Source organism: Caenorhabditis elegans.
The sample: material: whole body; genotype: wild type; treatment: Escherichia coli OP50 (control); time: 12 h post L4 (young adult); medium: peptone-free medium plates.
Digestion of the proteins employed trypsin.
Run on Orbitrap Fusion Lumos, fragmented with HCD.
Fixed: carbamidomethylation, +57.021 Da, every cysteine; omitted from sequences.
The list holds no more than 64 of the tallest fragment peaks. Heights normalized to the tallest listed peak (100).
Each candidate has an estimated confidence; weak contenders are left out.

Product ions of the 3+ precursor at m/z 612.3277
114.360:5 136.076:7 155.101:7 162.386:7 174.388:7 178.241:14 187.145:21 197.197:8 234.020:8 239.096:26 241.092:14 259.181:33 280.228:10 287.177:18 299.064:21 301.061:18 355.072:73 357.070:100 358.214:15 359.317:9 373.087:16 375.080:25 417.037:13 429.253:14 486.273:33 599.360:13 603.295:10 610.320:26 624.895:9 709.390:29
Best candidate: [Delta:H(2)C(2)]-FLAAGLNADNLVATYQK
P(correct): 0.40
Precursor neutral mass: 1833.961 Da
Annotation: y5 = 610.32, y6 +V = 709.39, b2 +[Delta:H(2)C(2)]-FL = 287.18, b3 +A = 358.21, b4 +A = 429.25, b5 +G = 486.27, b6 +L = 599.36, a2 = 259.18, Y immonium = 136.08